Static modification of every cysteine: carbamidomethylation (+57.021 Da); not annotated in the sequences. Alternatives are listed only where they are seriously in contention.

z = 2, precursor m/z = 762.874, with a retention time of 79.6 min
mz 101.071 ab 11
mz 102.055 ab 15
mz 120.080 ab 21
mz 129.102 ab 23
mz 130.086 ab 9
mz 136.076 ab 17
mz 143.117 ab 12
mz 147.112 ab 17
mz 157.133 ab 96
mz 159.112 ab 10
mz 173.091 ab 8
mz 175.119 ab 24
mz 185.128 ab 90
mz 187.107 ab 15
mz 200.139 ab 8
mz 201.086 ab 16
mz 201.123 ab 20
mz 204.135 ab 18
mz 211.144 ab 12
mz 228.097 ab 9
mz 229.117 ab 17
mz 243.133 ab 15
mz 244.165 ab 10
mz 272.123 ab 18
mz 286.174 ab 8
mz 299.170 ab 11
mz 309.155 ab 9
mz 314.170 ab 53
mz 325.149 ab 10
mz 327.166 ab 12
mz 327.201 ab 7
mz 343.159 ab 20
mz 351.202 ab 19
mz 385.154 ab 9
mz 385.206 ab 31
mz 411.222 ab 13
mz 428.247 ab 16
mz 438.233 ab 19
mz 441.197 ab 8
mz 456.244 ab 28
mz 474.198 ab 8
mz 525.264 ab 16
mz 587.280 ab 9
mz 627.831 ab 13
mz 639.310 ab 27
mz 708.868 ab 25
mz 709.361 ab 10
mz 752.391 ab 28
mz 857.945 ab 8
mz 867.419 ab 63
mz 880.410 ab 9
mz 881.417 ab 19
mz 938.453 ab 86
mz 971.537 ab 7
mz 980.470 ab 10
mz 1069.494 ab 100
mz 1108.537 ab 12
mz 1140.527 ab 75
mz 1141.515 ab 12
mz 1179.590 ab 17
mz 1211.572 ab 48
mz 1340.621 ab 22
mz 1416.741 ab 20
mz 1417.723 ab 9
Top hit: ALEAAMADINSSFGK (99%)
Theoretical neutral mass: 1523.7290 Da
Explained intensity: 74%
Cleavages seen: 13 of 14
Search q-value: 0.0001
Precursor neutral mass: 1523.733 Da
Order not fixed by the main ion series: A1-L2
Identified fragments:
mz 101.071 ab 11 ion n/a
mz 102.055 ab 15 ion imm. E
mz 120.080 ab 21 ion imm. F
mz 129.102 ab 23 ion y1-H2O
mz 130.086 ab 9 ion y1-NH3
mz 136.076 ab 17 ion n/a
mz 143.117 ab 12 ion n/a
mz 147.112 ab 17 ion y1
mz 157.133 ab 96 ion a2
mz 159.112 ab 10 ion n/a
mz 173.091 ab 8 ion int EA-CO
mz 175.119 ab 24 ion n/a
mz 185.128 ab 90 ion b2
mz 187.107 ab 15 ion y2-NH3
mz 200.139 ab 8 ion n/a
mz 201.086 ab 16 ion int EA
mz 201.123 ab 20 ion int DI-CO
mz 204.135 ab 18 ion y2
mz 211.144 ab 12 ion n/a
mz 228.097 ab 9 ion n/a
mz 229.117 ab 17 ion int DI
mz 243.133 ab 15 ion int LE
mz 244.165 ab 10 ion n/a
mz 272.123 ab 18 ion int EAA
mz 286.174 ab 8 ion a3
mz 299.170 ab 11 ion n/a
mz 309.155 ab 9 ion n/a
mz 314.170 ab 53 ion b3
mz 325.149 ab 10 ion n/a
mz 327.166 ab 12 ion n/a
mz 327.201 ab 7 ion n/a
mz 343.159 ab 20 ion int DIN
mz 351.202 ab 19 ion y3
mz 385.154 ab 9 ion n/a
mz 385.206 ab 31 ion b4
mz 411.222 ab 13 ion n/a
mz 428.247 ab 16 ion a5
mz 438.233 ab 19 ion y4
mz 441.197 ab 8 ion n/a
mz 456.244 ab 28 ion b5
mz 474.198 ab 8 ion n/a
mz 525.264 ab 16 ion y5
mz 587.280 ab 9 ion b6
mz 627.831 ab 13 ion n/a
mz 639.310 ab 27 ion y6
mz 708.868 ab 25 ion n/a
mz 709.361 ab 10 ion n/a
mz 752.391 ab 28 ion y7
mz 857.945 ab 8 ion n/a
mz 867.419 ab 63 ion y8
mz 880.410 ab 9 ion n/a
mz 881.417 ab 19 ion n/a
mz 938.453 ab 86 ion y9
mz 971.537 ab 7 ion n/a
mz 980.470 ab 10 ion n/a
mz 1069.494 ab 100 ion y10
mz 1108.537 ab 12 ion n/a
mz 1140.527 ab 75 ion y11
mz 1141.515 ab 12 ion n/a
mz 1179.590 ab 17 ion n/a
mz 1211.572 ab 48 ion y12
mz 1340.621 ab 22 ion y13
mz 1416.741 ab 20 ion n/a
mz 1417.723 ab 9 ion n/a

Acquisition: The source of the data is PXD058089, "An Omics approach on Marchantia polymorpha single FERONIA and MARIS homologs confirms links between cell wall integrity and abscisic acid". The sample originates from Marchantia polymorpha. Recorded for this sample: run type: fraction series; material: thallus with rhizoids; pooled conditions: Tak-1, Tak-2, Mpfer-1, Mpmri-1; extract: strong cation exchange fractionation; fraction: SCX fraction 6. Digestion protease: trypsin. Precursors were fragmented using HCD; instrument: Q Exactive Plus.